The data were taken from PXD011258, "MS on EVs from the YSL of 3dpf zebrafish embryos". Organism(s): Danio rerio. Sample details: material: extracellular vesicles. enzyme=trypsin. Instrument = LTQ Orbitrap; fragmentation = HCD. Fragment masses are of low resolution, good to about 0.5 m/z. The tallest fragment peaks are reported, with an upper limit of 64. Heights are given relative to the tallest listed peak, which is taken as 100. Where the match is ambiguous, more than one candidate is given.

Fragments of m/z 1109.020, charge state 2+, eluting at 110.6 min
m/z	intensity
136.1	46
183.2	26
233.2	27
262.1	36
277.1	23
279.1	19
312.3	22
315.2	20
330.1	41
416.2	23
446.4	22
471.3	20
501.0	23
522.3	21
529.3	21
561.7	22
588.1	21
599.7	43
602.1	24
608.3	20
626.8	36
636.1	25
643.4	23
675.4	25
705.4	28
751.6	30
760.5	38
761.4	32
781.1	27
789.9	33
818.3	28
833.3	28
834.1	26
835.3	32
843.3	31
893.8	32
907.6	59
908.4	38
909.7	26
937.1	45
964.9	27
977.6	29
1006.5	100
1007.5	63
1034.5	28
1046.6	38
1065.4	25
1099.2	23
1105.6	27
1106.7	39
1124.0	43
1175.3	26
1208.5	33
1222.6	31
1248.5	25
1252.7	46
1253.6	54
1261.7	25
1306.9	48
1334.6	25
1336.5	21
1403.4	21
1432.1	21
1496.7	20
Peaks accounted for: 416.2 is y3, 760.5 is y6, 907.6 is y7, 1006.5 is y8, 1105.6 is y9, 1252.7 is y10, 626.8 is y10²⁺, 1496.7 is y12, 330.1 is b3, 183.2 is b2-H2O, 312.3 is b3-H2O, 818.3 is b7-H2O, 908.4 is y7 iso1, 1007.5 is y8 iso1
Candidate peptides:
1) LSEFEDDEFVVFNTEQIR [high]
Chemical formula: C99H145N23O35 | Explained intensity: 28% | Cleavages seen: 8 of 17 | Source protein: Poly [ADP-ribose] polymerase (parp4, A0A8M6Z886) | Taxon: Danio rerio | Observed mass: 2216.025 Da | Order not fixed by the main ion series: L1-E3, F4-D6, D7-E8, N13-E15, Q16-R18